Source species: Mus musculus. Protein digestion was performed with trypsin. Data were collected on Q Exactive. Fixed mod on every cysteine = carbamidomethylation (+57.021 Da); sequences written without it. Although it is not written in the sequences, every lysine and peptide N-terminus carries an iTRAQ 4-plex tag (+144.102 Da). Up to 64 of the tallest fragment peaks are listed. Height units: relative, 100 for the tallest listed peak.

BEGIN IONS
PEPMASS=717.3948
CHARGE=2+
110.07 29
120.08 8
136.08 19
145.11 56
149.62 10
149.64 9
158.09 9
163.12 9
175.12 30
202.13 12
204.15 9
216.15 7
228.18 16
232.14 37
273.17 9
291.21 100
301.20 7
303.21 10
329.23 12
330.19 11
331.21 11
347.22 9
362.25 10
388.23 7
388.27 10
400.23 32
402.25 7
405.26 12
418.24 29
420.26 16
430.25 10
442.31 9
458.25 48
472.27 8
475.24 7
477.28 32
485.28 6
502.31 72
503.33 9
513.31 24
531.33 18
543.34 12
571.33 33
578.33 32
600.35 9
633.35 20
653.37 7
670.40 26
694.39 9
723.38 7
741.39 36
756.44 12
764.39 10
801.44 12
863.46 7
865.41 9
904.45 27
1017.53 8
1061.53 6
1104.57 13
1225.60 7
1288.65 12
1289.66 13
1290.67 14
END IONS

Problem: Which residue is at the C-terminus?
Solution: Lysine, K.

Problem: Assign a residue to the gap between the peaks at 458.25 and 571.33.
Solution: Observed 113.08, residue mass 113.08, matched to leucine or isoleucine (L/I).

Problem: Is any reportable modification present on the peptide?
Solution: No.

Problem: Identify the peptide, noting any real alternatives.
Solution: GQQLVMMPNK (99%)

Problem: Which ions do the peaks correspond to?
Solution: 145.11 = tag ion; 202.13 = b1; 291.21 = y1; 330.19 = b2; 388.23 = y2-17; 405.26 = y2; 430.25 = a3; 458.25 = b3; 475.24 = int. LVMM; 485.28 = y3-17; 502.31 = y3; 543.34 = a4; 571.33 = b4; 633.35 = y4; 653.37 = b5-17; 670.40 = b5; 764.39 = y5; 801.44 = b6; 863.46 = y6

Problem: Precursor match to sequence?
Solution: Taking 717.3960 as the calculated m/z, the error equals -1.6 ppm.